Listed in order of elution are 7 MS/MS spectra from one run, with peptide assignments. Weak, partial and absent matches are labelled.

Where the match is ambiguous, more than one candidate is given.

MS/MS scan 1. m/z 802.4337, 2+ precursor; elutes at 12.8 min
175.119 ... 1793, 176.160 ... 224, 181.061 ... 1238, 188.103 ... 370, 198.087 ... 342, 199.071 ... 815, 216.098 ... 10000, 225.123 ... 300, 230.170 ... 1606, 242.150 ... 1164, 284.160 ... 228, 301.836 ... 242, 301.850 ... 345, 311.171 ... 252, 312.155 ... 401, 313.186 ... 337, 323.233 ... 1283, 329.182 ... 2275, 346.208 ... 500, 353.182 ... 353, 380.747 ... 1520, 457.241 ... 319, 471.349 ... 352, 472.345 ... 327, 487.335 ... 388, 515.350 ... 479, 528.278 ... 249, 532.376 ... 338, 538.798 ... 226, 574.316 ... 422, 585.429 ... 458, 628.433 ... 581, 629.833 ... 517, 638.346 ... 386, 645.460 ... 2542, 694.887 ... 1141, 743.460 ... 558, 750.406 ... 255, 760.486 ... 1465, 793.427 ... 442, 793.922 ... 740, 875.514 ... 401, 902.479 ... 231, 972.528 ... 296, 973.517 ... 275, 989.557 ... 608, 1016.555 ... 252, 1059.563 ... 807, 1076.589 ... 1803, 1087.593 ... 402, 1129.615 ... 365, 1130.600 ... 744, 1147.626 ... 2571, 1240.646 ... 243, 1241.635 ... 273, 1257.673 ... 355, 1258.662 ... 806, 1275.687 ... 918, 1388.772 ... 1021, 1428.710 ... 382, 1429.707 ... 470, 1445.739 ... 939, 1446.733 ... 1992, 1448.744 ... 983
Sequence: SQLQASNDDLK[+229.1629]R (99%)
Theoretical neutral mass: 1602.8528 Da
Protein: Paramyosin (A0A286QYA2)
Precursor neutral mass: 1602.853 Da
Residues whose order the peaks leave open: S1-Q2
What each peak is: 216.10 [b2]; 1147.63 [y8]; 645.46 [y3]; 329.18 [b3]; 1076.59 [y7]; 175.12 [y1]; 230.17 [whole tag]; 760.49 [y4]; 242.15 [int. QL]; 694.89 [y10^2]; 1388.77 [y10]; 1275.69 [y9]; 199.07 [b2-NH3]; 1059.56 [y7-NH3]; 1258.66 [y9-NH3]; 1130.60 [y8-NH3]; 793.92 [prec-NH3^2]; 989.56 [y6]; 628.43 [y3-NH3]; 743.46 [y4-NH3]; 629.83 [y9-NH3^2]; 515.35 [y2-NH3]; 793.43 [prec-H2O^2]; 574.32 [y8^2]; 312.16 [b3-NH3]; 875.51 [y5]; 638.35 [y9^2]; 188.10 [a2]; 1129.62 [y8-H2O]; 1257.67 [y9-H2O]; 471.35 [int. LK[+229.1629]]; 198.09 [b2-H2O]; 532.38 [y2]; 313.19 [int. LQA]; 457.24 [b4]; 972.53 [y6-NH3]; 750.41 [y11-NH3^2]; 311.17 [b3-H2O]; 528.28 [b5]; 538.80 [y7^2]

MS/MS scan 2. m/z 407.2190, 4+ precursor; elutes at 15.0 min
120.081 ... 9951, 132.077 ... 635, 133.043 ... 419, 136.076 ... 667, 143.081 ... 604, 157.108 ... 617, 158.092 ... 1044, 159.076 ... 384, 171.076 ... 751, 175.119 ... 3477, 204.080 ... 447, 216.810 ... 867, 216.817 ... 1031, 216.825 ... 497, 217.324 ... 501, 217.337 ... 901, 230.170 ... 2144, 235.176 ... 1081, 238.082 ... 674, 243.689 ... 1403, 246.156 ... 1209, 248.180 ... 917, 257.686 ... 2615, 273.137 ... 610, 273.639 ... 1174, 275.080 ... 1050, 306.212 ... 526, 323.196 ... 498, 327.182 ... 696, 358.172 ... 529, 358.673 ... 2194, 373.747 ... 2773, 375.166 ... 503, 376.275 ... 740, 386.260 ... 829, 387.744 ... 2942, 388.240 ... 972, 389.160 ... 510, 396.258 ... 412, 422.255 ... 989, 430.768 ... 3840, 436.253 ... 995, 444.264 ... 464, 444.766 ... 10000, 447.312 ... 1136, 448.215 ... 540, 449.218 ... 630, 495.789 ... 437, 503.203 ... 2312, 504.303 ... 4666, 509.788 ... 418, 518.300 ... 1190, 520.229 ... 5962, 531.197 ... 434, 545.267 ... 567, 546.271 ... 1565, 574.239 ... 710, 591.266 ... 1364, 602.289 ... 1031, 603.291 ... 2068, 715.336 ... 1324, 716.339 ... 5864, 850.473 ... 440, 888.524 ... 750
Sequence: RK[+229.1629]PYNFANC[+57.0215]AR (99%)
Theoretical neutral mass: 1624.8459 Da
Protein: Hemocyanin type 2 (A0A7R6MNQ8)
Precursor neutral mass: 1624.847 Da
Residues whose order the peaks leave open: R1-K2, N8-C9
What each peak is: 444.77 [b5^2]; 120.08 [F immonium]; 520.23 [y4]; 175.12 [y1]; 387.74 [b4^2]; 257.69 [b2^2]; 503.20 [y4-NH3]; 230.17 [whole tag]; 591.27 [y5]; 246.16 [y2]; 518.30 [b6^2]; 275.08 [int. NC[+57.0215]]; 158.09 [y1-NH3]; 436.25 [b5-NH3^2]; 888.52 [b5]; 574.24 [y5-NH3]; 136.08 [Y immonium]; 157.11 [y1-H2O]; 306.21 [b3^2]; 389.16 [y3-NH3]; 375.17 [int. PYN]; 133.04 [C(cam) immonium]; 509.79 [b6-NH3^2]

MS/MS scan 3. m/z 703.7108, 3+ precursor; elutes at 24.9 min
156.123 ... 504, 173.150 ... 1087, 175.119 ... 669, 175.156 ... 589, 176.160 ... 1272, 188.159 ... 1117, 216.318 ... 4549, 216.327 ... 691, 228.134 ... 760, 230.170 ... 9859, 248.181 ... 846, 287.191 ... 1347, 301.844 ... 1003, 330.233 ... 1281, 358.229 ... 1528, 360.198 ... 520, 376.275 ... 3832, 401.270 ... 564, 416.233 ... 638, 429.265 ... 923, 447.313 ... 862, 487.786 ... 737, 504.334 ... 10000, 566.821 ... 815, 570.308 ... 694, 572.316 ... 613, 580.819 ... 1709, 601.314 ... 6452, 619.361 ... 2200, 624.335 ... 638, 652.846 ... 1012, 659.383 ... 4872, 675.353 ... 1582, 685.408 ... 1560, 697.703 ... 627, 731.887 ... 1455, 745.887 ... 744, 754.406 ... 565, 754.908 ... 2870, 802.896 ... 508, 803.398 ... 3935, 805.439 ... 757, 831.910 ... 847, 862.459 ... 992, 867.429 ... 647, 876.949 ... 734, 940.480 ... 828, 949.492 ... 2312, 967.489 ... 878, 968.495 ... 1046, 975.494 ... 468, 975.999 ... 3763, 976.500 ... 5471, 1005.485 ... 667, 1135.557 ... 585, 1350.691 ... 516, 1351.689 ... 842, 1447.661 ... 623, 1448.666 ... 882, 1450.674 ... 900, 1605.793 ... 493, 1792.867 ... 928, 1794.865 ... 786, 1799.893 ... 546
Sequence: unassigned
Precursor neutral mass: 2108.111 Da

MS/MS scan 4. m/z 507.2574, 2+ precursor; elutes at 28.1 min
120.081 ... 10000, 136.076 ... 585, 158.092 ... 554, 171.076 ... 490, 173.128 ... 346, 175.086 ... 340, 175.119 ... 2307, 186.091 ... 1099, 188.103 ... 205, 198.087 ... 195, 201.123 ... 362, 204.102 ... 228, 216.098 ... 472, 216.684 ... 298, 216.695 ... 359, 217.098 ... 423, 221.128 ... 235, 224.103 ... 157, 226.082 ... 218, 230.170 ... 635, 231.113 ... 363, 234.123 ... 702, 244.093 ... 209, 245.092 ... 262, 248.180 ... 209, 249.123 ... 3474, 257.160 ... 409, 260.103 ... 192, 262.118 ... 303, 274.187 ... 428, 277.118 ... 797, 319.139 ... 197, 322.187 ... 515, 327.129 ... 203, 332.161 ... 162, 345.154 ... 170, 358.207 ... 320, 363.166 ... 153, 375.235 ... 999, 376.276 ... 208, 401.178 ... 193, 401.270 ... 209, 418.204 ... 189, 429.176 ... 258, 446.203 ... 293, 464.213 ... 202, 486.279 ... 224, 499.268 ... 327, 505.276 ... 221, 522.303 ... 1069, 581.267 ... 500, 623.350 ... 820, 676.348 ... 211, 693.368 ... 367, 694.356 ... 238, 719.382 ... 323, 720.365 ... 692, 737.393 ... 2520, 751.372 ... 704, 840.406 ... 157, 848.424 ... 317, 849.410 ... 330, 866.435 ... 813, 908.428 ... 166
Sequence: FENTFTVR (99%)
Theoretical neutral mass: 1012.4978 Da
Protein: Hemocyanin type 1 (A0A7R6RYX0)
Precursor neutral mass: 1012.500 Da
Residues whose order the peaks leave open: none
What each peak is: 120.08 [F immonium]; 249.12 [a2]; 737.39 [y6]; 175.12 [y1]; 522.30 [y4]; 375.24 [y3]; 623.35 [y5]; 866.44 [y7]; 277.12 [b2]; 720.37 [y6-NH3]; 158.09 [y1-NH3]; 216.10 [int. NT]; 274.19 [y2]; 257.16 [y2-NH3]; 201.12 [int. TV]; 173.13 [int. TV-CO]; 849.41 [y7-NH3]; 719.38 [y6-H2O]; 358.21 [y3-NH3]; 848.42 [y7-H2O]; 505.28 [y4-NH3]; 226.08 [int. EN-H2O]; 244.09 [int. EN]; 188.10 [int. NT-CO]; 464.21 [int. NTFT]; 198.09 [int. NT-H2O]; 363.17 [a3]

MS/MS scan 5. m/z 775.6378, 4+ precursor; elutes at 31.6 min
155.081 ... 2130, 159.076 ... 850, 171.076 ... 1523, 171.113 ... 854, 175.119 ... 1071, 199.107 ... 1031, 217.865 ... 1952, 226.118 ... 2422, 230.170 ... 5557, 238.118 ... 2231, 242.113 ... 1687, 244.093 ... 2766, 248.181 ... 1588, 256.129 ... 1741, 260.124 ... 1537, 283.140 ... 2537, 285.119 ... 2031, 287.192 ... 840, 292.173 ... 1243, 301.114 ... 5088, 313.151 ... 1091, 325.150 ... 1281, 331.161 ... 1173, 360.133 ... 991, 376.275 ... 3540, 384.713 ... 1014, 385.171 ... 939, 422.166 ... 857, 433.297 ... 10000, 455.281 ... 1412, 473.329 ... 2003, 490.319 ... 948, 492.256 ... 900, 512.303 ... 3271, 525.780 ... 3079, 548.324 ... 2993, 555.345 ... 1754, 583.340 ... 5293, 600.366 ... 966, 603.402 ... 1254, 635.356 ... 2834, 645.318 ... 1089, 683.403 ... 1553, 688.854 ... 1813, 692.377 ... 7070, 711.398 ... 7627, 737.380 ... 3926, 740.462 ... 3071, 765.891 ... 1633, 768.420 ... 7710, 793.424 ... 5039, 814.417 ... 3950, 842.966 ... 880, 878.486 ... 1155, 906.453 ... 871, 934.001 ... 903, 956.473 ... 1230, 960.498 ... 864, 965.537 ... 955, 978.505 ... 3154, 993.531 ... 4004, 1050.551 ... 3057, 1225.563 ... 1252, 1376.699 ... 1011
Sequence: unassigned
Precursor neutral mass: 3098.522 Da

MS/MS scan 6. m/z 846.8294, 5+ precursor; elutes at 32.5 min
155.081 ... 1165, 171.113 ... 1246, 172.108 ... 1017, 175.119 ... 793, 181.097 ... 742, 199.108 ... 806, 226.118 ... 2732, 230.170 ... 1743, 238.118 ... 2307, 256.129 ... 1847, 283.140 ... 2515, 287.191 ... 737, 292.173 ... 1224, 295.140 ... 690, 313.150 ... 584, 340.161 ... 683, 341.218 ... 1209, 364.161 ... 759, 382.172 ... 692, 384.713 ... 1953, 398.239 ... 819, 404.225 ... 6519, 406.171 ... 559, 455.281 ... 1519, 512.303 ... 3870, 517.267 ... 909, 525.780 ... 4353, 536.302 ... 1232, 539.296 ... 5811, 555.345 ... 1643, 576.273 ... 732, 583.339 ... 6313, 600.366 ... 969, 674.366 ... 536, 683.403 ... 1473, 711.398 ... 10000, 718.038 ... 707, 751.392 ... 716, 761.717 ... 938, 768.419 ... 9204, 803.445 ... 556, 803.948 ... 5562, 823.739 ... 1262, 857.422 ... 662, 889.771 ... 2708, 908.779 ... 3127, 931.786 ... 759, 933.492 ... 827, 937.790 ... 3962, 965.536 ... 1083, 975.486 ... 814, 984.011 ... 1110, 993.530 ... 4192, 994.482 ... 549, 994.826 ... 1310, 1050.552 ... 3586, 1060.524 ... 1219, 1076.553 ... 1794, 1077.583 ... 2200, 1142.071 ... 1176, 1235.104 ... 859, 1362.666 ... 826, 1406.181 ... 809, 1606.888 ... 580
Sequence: [+229.1629]-GPAGAQGPQGPTGLSGPTGEM[+15.9949]GQTGSDGK[+229.1629]DGAK[+229.1629]GDTGAR at M+1 (95%)
Theoretical neutral mass: 4228.1023 Da
Protein: Type I collagen (A0A3G1ZIU1)
Precursor neutral mass: 4229.111 Da (M+1 peak)
Residues whose order the peaks leave open: P2-A3, P8-Q9, P11-G13, G19-E20, M21-K33, G34-D35, T36-A38
What each peak is: 711.40 [b6]; 768.42 [b7]; 404.23 [y4]; 583.34 [b5]; 993.53 [b9]; 937.79 [y25^3]; 512.30 [b4]; 1050.55 [b10]; 908.78 [y24^3]; 226.12 [int. PQ]; 889.77 [y23^3]; 283.14 [int. QGP]; 238.12 [int. GPT-H2O]; 256.13 [int. GPT]; 230.17 [whole tag]; 555.35 [a5]; 455.28 [b3]; 683.40 [a6]; 823.74 [y21^3]; 171.11 [int. GL]; 1060.52 [y29^3]; 1142.07 [y19^2]; 155.08 [int. GP]; 965.54 [a9]; 761.72 [y19^3]; 1235.10 [y21^2]; 1362.67 [y24^2]; 975.49 [y26^3]; 1406.18 [y25^2]; 199.11 [int. PT]; 175.12 [y1]; 181.10 [int. PT-H2O]; 287.19 [b1]; 576.27 [y6]; 751.39 [b7-NH3]; 340.16 [int. GPQG]; 857.42 [y22^3]; 313.15 [int. GPTG]

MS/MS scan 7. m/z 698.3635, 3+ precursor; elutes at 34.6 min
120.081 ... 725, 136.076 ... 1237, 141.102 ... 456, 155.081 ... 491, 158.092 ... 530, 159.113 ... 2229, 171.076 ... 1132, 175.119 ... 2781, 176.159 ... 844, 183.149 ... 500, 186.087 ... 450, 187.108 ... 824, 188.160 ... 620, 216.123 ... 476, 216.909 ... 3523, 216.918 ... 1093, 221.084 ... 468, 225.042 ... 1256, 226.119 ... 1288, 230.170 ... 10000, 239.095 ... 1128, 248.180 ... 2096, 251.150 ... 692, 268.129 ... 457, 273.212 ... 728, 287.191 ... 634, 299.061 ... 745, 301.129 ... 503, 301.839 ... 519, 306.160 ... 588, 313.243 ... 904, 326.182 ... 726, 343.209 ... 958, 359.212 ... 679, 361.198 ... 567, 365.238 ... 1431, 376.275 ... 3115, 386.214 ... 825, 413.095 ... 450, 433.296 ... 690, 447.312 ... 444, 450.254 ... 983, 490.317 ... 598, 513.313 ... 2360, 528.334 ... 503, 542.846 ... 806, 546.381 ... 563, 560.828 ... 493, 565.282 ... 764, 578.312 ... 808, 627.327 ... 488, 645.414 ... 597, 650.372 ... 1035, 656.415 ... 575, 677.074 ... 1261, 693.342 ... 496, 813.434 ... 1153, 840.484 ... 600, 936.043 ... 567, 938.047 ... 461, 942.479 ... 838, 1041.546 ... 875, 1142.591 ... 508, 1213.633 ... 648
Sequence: [+229.1629]-SVDGYQATVEYHGLPAR at M+1 (99%)
Theoretical neutral mass: 2091.0588 Da
Protein: Hemocyanin type 2 (A0A7R6MNQ8)
Precursor neutral mass: 2092.069 Da (M+1 peak)
Residues whose order the peaks leave open: S1-Q6, G13-L14, P15-A16
What each peak is: 230.17 [whole tag]; 175.12 [y1]; 513.31 [y5]; 136.08 [Y immonium]; 813.43 [y7]; 650.37 [y6]; 343.21 [y3]; 1041.55 [y9]; 942.48 [y8]; 326.18 [y3-NH3]; 1213.63 [y11]; 158.09 [y1-NH3]; 1142.59 [y10]

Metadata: Species of origin: Haliotis discus hannai. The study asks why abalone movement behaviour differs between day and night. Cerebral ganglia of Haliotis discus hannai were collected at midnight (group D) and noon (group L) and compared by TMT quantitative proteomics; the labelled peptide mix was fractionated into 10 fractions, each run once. Cleaved with trypsin. Instrument and fragmentation method: LTQ FT, HCD.